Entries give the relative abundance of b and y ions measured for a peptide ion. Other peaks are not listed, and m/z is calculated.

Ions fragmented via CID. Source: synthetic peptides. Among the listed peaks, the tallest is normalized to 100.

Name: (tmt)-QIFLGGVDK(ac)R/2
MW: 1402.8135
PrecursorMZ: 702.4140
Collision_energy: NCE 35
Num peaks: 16
345.224 100 y2
358.229 22 b1
460.251 2 y3
471.313 18 b2
616.341 3 y5
618.381 22 b3
673.363 15 y6
731.465 17 b4
786.447 9 y7
788.487 7 b5
845.508 7 b6
933.515 20 y8
944.577 10 b7
1046.599 15 y9
1059.604 99 b8
1229.709 4 b9

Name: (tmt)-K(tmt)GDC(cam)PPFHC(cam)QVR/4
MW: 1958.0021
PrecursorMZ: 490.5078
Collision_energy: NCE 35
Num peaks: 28
175.119 5 y1
274.187 2 y2
281.642 1 y4++
294.218 1 b1++
322.728 1 b2++
350.171 21 y5++
380.242 38 b3++
402.246 9 y3
439.194 1 y10+++
458.201 3 y11+++
460.257 100 b4++
466.585 11 b8+++
472.232 14 y7++
508.784 7 b5++
519.928 5 b9+++
520.758 12 y8++
557.310 7 b6++
562.277 50 y4
587.428 3 b1
595.637 14 b11+++
600.774 22 y9++
630.844 67 b7++
658.287 1 y10++
686.798 1 y11++
699.336 33 y5
759.477 2 b3
846.404 4 y6
943.457 4 y7

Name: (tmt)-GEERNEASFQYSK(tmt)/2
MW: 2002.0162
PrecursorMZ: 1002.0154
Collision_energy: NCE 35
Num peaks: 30
287.192 1 b1
376.276 16 y1
416.234 10 b2
463.308 23 y2
545.277 13 b3
551.770 1 b8++
625.304 2 b9++
626.371 30 y3
689.333 11 b10++
701.378 13 b4
729.881 60 y10++
754.430 13 y4
770.865 4 b11++
794.402 100 y11++
814.381 7 b12++
815.421 16 b5
901.498 12 y5
944.464 37 b6
988.530 12 y6
1015.501 5 b7
1059.567 30 y7
1102.533 5 b8
1188.610 6 y8
1249.601 7 b9
1302.653 10 y9
1377.660 12 b10
1458.754 4 y10
1540.723 5 b11
1587.797 4 y11
1627.755 4 b12

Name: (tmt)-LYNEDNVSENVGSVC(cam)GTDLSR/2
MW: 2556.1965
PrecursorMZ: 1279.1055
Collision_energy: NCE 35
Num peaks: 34
375.235 10 y3
490.262 2 y4
506.318 6 b2
591.310 2 y5
620.361 10 b3
648.331 8 y6
749.403 15 b4
790.373 3 y15++
808.362 20 y7
847.394 6 y16++
864.430 100 b5
907.430 10 y8
978.473 29 b6
994.462 15 y9
1051.484 55 y10
1077.541 39 b7
1107.982 1 y20++
1150.552 14 y11
1164.573 12 b8
1264.595 24 y12
1293.616 14 b9
1393.638 10 y13
1407.659 18 b10
1480.670 40 y14
1506.727 31 b11
1563.749 13 b12
1579.738 12 y15
1650.781 5 b13
1693.781 73 y16
1749.849 7 b14
1808.808 10 y17
1909.880 4 b15
1937.851 6 y18
1966.901 1 b16

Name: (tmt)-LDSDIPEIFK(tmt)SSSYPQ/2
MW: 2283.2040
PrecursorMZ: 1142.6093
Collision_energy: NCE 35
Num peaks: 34
343.254 2 b1
458.281 20 b2
545.313 3 b3
581.257 1 y5
586.811 1 y8++
643.353 2 y9++
660.340 54 b4
668.289 1 y6
707.874 2 y10++
773.424 27 b5
808.969 14 b10++
812.943 7 y12++
852.485 12 b11++
870.477 6 b6
896.001 12 b12++
913.972 13 y14++
939.517 31 b13++
971.486 5 y15++
999.520 20 b7
1021.048 100 b14++
1025.547 15 y7
1069.575 98 b15++
1112.604 30 b8
1172.615 10 y8
1259.672 6 b9
1285.699 8 y9
1414.742 1 y10
1511.794 47 y11
1616.930 6 b10
1624.878 33 y12
1703.962 1 b11
1739.905 3 y13
1826.937 16 y14
1941.964 5 y15

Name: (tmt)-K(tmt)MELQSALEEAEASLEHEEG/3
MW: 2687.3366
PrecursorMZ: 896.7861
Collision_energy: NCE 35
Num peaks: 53
294.218 1 b1++
300.617 1 y5++
359.738 2 b2++
400.675 2 y7++
424.259 10 b3++
436.193 2 y8++
471.183 15 y4
480.801 8 b4++
500.715 3 y9++
536.233 1 y10++
544.831 15 b5++
587.428 8 b1
588.347 15 b6++
600.226 12 y5
600.754 7 y11++
623.865 44 b7++
665.276 3 y12++
680.407 40 b8++
713.310 9 y6
718.469 4 b2
721.818 2 y13++
744.928 47 b9++
757.336 7 y14++
800.342 26 y7
809.450 70 b10++
844.968 38 b11++
847.511 9 b3
864.882 100 y16++
871.379 88 y8
909.490 32 b12++
921.424 1 y17++
945.008 47 b13++
960.595 3 b4
985.945 2 y18++
988.524 32 b14++
1000.422 10 y9
1045.066 5 b15++
1051.465 3 y19++
1071.459 13 y10
1088.654 5 b5
1109.588 53 b16++
1175.686 5 b6
1178.117 7 b17++
1200.501 8 y11
1242.638 3 b18++
1246.723 3 b7
1329.544 9 y12
1359.807 6 b8
1442.628 5 y13
1488.850 1 b9
1513.665 2 y14
1600.697 2 y15
1617.892 3 b10

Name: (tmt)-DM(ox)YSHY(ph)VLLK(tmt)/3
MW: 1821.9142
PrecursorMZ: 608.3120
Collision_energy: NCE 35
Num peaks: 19
345.197 5 b1
376.276 40 y1
440.197 21 b5++
472.775 1 y5++
489.360 48 y2
492.233 2 b2
541.304 9 y6++
561.712 100 b6++
584.820 3 y7++
602.444 27 y3
611.246 9 b7++
655.296 5 b3
667.788 49 b8++
701.512 30 y4
724.330 12 b9++
739.869 7 y9++
742.328 9 b4
879.387 3 b5
944.542 10 y5

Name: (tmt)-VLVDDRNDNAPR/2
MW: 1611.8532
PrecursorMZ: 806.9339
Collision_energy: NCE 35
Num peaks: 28
272.172 4 y2
329.239 6 b1
343.209 2 y3
421.715 1 y7++
442.323 9 b2
457.252 100 y4
479.228 2 y8++
541.391 6 b3
572.279 9 y5
578.812 8 b8++
586.276 2 y10++
635.833 4 b9++
642.818 1 y11++
656.418 69 b4
671.352 6 b10++
686.322 6 y6
719.878 14 b11++
771.445 85 b5
842.423 39 y7
927.546 4 b6
957.450 34 y8
1041.589 4 b7
1072.477 5 y9
1156.616 89 b8
1270.659 8 b9
1284.629 1 y11
1341.696 11 b10
1438.749 5 b11

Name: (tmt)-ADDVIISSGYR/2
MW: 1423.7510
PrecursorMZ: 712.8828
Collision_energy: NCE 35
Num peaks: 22
301.207 9 b1
338.182 1 y2
395.204 2 y3
416.234 37 b2
447.756 1 y8++
482.236 5 y4
505.269 3 y9++
531.261 97 b3
562.783 1 y10++
569.268 13 y5
630.330 24 b4
682.352 16 y6
743.414 42 b5
795.436 14 y7
856.498 31 b6
894.504 100 y8
943.530 11 b7
1009.531 45 y9
1030.562 3 b8
1087.583 9 b9
1124.558 15 y10
1250.647 13 b10

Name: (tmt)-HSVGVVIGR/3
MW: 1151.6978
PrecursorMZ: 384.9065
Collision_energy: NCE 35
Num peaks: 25
173.116 1 y3++
175.119 2 y1
184.118 1 b1++
222.650 16 y4++
227.634 10 b2++
232.140 24 y2
272.184 5 y5++
277.168 42 b3++
300.695 4 y6++
305.679 42 b4++
345.224 69 y3
350.229 3 y7++
355.213 74 b5++
367.229 14 b1
404.748 41 b6++
444.293 88 y4
454.261 19 b2
461.290 10 b7++
543.361 10 y5
553.330 16 b3
600.383 100 y6
610.351 20 b4
699.451 1 y7
709.419 15 b5
808.488 3 b6

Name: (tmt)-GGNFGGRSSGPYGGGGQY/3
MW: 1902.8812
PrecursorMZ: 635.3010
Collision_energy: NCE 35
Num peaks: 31
182.081 1 y1
310.140 2 y2
367.161 3 y3
424.183 3 y4
438.238 12 b7++
458.256 1 b3
481.204 10 y5
481.754 9 b8++
525.270 23 b9++
538.226 25 y6
553.781 19 b10++
593.268 4 y12++
602.307 6 b11++
605.324 4 b4
621.779 4 y13++
650.289 1 y14++
662.346 2 b5
683.839 100 b12++
701.289 2 y7
712.349 39 b13++
719.367 2 b6
723.823 3 y15++
740.860 31 b14++
769.371 40 b15++
780.845 2 y16++
798.342 30 y8
855.363 5 y9
861.911 97 b17++
875.469 2 b7
942.395 2 y10
1029.427 3 y11

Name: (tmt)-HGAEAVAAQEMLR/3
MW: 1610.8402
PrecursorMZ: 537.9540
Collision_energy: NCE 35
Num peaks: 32
175.119 7 y1
248.147 2 b3++
288.203 11 y2
312.669 7 b4++
338.676 3 y5++
348.187 61 b5++
367.229 1 b1
374.195 5 y6++
397.722 80 b6++
409.713 9 y7++
419.243 14 y3
424.251 1 b2
433.240 100 b7++
459.247 7 y8++
468.759 34 b8++
495.288 4 b3
532.788 3 b9++
548.286 21 y4
594.806 1 y11++
597.309 36 b10++
623.316 2 y12++
624.330 3 b4
662.829 29 b11++
676.345 30 y5
695.367 14 b5
719.372 46 b12++
747.382 33 y6
794.436 10 b6
818.419 35 y7
865.473 3 b7
917.487 5 y8
936.510 2 b8

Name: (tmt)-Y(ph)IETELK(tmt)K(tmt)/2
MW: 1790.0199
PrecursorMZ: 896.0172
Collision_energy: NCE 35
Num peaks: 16
376.276 2 y1
473.200 1 b1
586.284 1 b2
659.921 1 y7++
708.383 1 b7++
715.327 3 b3
733.534 3 y2
816.374 4 b4
846.618 100 y3
945.417 3 b5
975.660 1 y4
1058.501 2 b6
1076.708 3 y5
1205.751 1 y6
1318.835 1 y7
1415.759 3 b7